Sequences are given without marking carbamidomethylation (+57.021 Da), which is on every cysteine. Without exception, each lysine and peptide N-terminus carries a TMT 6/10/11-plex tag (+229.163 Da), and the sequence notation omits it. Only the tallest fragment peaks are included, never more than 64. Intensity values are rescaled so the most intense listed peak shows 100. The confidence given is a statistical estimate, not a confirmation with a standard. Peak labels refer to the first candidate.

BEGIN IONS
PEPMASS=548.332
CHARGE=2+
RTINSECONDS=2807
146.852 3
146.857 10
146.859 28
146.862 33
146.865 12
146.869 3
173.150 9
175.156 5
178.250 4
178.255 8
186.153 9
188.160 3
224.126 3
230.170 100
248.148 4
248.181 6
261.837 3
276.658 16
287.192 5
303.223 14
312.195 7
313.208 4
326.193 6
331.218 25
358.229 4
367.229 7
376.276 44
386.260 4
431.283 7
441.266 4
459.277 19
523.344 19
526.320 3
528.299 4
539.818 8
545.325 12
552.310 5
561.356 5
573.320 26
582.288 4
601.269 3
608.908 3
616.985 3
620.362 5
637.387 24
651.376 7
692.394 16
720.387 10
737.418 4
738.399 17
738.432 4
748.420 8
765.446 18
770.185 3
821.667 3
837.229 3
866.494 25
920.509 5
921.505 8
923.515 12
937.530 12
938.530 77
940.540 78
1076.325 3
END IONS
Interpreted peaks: y1 at 376.276, y2 at 523.344, y4 at 637.387, y5 at 738.432, b1 at 287.192, b2 at 358.229, b3 at 459.277, b5 at 573.320, b6 at 720.387, y4-NH3 at 620.362, b3-H2O at 441.266, a3 at 431.283, a5 at 545.325, a6 at 692.394, parent-NH3++ at 539.818, whole tag at 230.170
Ranking:
1) GATGGFK | 98%
Mods: only the fixed ones; Matched intensity: 36%; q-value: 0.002; Protein: Peroxisomal membrane protein 2 (PXMP2, A0AAA9SCT0); Taxon: Bos taurus

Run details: The study's record names Homo sapiens and Bos taurus. The sample: strain: HEK293T; material: cultured cells; extract: tryptic peptides, high-pH reversed-phase fraction; fraction: 14. Proteins were subjected to digestion with trypsin. The instrument in this experiment was Orbitrap Fusion Lumos; ions were fragmented by HCD.